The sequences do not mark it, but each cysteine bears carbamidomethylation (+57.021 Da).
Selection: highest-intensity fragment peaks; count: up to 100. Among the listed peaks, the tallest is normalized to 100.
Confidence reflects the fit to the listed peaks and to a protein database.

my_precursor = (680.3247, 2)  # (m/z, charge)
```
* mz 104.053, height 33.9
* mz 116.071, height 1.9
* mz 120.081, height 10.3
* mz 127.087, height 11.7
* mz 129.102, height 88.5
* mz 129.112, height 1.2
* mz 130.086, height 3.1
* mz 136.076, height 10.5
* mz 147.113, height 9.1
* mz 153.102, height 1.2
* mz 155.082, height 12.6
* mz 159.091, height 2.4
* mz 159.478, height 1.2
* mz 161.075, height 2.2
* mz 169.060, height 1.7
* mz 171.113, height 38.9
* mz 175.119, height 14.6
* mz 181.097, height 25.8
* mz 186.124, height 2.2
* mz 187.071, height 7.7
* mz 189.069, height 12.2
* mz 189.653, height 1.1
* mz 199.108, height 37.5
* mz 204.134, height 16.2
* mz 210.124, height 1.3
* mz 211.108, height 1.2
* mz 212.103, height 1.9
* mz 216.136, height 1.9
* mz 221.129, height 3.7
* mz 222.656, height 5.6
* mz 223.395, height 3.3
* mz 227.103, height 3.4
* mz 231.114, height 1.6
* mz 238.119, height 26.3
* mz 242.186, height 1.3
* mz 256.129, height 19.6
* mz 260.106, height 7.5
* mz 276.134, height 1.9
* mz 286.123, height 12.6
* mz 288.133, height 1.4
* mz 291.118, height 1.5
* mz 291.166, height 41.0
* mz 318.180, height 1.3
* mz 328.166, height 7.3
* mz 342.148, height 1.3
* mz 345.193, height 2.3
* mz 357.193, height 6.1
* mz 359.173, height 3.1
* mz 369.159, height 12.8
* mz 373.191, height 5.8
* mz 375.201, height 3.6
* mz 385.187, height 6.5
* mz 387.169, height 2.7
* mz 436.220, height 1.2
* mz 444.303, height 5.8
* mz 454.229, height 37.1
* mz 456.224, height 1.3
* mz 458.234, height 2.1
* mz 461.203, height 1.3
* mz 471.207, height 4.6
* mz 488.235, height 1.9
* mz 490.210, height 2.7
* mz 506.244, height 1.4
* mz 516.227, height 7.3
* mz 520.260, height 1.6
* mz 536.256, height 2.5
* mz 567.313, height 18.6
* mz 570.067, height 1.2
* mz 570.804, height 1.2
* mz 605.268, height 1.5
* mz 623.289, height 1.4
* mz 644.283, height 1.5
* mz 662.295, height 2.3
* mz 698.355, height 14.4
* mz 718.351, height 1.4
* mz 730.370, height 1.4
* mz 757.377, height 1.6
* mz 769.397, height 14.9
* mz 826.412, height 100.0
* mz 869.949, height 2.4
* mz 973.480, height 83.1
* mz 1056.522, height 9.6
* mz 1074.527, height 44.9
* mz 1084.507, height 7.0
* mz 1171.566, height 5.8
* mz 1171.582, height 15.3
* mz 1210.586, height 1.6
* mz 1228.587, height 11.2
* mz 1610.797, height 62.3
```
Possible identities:
1. MGPTFGAMLYSGK, very high
Modified residues: none
Elemental formula: C61H94N14O17S2
Calculated monoisotopic mass: 1358.6363 Da
Precursor mass error: -1.1 ppm
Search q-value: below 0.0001
Observed mass: 1358.635 Da
Residues whose order the peaks leave open: M1-G2
Ions assigned: y8 at 826.412 | y1-H2O at 129.102 | y9 at 973.480 | y10 at 1074.527 | y3 at 291.166 | int PT-CO at 171.113 | int PT at 199.108 | y4 at 454.229 | imm M at 104.053 | int GPT-H2O at 238.119 | int PT-H2O at 181.097 | int GPT at 256.129 | y5 at 567.313 | y2 at 204.134 | y11 at 1171.582 | y7 at 769.397 | y6 at 698.355 | b4-H2O at 369.159 | b3 at 286.123 | int GP at 155.082 | b2 at 189.069 | int GP-CO at 127.087 | imm Y at 136.076 | imm F at 120.081 | y10-H2O at 1056.522 | y1 at 147.113 | int GAM at 260.106 | b5-H2O at 516.227 | int GAML at 373.191 | y1-NH3 at 130.086 | a4 at 359.173 | b4 at 387.169 | b7 at 662.295 | y2-H2O at 186.124 | a2 at 161.075 | int FGA at 276.134 | y12-H2O at 1210.586 | b7-H2O at 644.283 | y4-H2O at 436.220

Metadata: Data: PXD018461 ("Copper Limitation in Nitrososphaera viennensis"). Source organism: Nitrososphaera viennensis EN76. Experimental condition: strain: EN76; material: cells; treatment: copper limitation (TETA chelator); time: 13 days; extract: TRIzol protein extract. Digestion: trypsin. The instrument used was Q Exactive Plus. Processing: isotope clusters collapsed and converted to charge 1; other peaks left as measured.